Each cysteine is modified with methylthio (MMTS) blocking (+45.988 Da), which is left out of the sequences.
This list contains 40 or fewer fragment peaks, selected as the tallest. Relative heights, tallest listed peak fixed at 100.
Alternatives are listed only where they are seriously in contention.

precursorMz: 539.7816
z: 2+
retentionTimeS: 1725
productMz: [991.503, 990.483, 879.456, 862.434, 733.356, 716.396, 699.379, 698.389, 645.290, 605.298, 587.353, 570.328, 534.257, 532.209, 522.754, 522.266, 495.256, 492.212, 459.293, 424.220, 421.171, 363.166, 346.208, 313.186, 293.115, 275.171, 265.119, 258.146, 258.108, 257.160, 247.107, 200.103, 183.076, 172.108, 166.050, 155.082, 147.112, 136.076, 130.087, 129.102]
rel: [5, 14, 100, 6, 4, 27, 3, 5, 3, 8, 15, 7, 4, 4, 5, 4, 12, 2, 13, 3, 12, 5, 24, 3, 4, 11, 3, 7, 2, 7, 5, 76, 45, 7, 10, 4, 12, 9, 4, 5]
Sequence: AQYEQLAQK
Confidence: 0.99
Mods: none
Theoretical neutral mass: 1077.5455 Da
Error: +2.9 ppm
Protein: Keratin, type I cytoskeletal 18 (Krt18, Q5BJY9)
Protein positions: 247-255
Organism: Rattus norvegicus
Precursor neutral mass: 1077.549 Da
Marked peaks: 129.10 y1-H2O; 130.09 y1-NH3; 136.08 Y immonium; 147.11 y1; 172.11 a2; 183.08 b2-NH3; 200.10 b2; 257.16 y2-H2O; 258.11 internal EQ; 258.15 y2-NH3; 265.12 internal YE-CO; 275.17 y2; 293.12 internal YE; 313.19 internal QLA; 346.21 y3; 363.17 b3; 421.17 internal QYE; 459.29 y4; 492.21 b4; 495.26 y8-H2O++; 534.26 internal YEQL; 570.33 y5-NH3; 587.35 y5; 698.39 y6-H2O; 716.40 y6; 733.36 b6; 862.43 y7-NH3; 879.46 y7; 990.48 y8-NH3

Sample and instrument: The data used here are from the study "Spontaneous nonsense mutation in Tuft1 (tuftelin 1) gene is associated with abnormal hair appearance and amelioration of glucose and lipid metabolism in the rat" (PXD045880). The specimen is from Rattus norvegicus. Conditions of this sample: strain: BXH6 recombinant inbred; material: liver; genotype: wild type. The proteins were cleaved with trypsin. Recorded with HCD fragmentation (instrument: Orbitrap Exploris 480).